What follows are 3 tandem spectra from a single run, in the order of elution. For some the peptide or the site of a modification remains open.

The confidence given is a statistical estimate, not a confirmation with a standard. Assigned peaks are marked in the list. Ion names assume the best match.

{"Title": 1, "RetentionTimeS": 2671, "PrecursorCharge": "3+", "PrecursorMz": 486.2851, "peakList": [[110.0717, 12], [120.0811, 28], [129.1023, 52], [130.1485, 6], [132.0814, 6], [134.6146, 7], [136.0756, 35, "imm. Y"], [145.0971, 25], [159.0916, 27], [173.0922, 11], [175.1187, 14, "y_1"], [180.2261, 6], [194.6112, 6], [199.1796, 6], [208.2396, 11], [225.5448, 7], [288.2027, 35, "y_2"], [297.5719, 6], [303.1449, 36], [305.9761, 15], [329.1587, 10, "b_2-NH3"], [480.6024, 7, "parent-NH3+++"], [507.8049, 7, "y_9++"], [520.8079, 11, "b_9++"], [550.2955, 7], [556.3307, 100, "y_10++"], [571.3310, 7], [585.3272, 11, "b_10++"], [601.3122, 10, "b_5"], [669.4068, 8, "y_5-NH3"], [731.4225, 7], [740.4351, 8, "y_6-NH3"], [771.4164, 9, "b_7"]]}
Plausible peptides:
  [+26.0157]-YRPGTVALREIR (fair)

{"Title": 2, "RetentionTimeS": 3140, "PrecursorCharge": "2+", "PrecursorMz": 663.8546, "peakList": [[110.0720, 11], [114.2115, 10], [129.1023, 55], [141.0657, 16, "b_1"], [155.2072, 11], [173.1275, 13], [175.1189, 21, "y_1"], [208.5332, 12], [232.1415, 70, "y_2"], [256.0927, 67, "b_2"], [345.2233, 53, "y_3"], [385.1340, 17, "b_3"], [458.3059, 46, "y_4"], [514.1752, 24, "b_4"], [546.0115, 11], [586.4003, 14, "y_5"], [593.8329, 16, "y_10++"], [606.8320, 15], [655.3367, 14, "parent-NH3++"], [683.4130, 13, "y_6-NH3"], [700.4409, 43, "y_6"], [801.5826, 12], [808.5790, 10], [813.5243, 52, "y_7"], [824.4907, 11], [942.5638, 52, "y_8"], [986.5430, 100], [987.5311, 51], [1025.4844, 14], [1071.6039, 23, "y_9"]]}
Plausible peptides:
  [+26.0157]-NDEELNKLLGR (good)

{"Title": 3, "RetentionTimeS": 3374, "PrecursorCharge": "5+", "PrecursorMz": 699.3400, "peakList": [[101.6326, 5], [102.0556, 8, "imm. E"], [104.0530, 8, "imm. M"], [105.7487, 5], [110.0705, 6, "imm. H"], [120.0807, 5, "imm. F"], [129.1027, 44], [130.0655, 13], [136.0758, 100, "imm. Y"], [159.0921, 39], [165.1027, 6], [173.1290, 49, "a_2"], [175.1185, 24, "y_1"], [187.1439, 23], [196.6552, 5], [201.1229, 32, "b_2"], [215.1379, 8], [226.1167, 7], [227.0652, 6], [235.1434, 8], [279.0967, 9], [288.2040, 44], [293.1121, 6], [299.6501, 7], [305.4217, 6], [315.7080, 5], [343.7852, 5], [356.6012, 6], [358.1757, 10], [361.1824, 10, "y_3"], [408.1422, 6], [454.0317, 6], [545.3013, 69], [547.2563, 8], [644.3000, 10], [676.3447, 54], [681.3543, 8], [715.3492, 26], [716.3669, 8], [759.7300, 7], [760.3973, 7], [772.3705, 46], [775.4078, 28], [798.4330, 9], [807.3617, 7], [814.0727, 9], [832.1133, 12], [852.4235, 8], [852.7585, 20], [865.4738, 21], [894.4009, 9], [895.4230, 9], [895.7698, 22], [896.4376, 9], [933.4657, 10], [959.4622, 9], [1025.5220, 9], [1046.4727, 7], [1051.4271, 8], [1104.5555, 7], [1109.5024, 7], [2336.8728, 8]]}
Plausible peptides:
  LSESPVFM[+15.9949]DSSPDEALVHLLAGLESDGYRGER (speculative)

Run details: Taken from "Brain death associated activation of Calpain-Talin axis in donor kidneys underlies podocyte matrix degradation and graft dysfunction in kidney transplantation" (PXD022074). Sampled organism(s): Homo sapiens. Sample conditions: run type: fraction series; material: kidney cortex biopsy, pooled; fraction: gel slice 22. The enzyme used for digestion was trypsin. MS/MS acquired on Q Exactive HF.